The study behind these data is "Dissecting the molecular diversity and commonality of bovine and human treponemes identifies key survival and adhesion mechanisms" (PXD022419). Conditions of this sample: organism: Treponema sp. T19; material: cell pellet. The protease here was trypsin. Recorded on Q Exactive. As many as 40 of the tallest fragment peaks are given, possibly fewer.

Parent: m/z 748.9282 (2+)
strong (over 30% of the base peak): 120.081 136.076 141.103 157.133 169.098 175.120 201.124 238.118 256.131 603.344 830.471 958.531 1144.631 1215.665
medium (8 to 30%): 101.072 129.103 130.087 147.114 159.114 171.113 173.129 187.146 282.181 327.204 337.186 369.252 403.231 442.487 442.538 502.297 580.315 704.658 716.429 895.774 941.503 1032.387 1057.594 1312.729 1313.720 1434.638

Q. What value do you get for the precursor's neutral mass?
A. 1495.842 Da. Working: subtract the proton mass 1.00728 from the m/z, then multiply by 2.

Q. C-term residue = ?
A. That is arginine (R).

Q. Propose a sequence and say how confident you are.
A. ALPASVQNITVLDR - near certain

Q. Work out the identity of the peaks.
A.
175.12 y1
1144.63 y10
603.34 y5
958.53 y8
830.47 y7
256.13 PAS internal
141.10 PA-CO internal
169.10 PA internal
201.12 TV internal
1215.67 y11
238.12 PAS-H2O internal
157.13 a2
1312.73 y12
101.07 imm(Q)
173.13 TV-CO internal
1057.59 y9
716.43 y6
502.30 y4
941.50 y8-NH3
403.23 y3
282.18 b3

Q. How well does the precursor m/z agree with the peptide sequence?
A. m/z calculated: 748.9252. Resulting error: +4.0 ppm.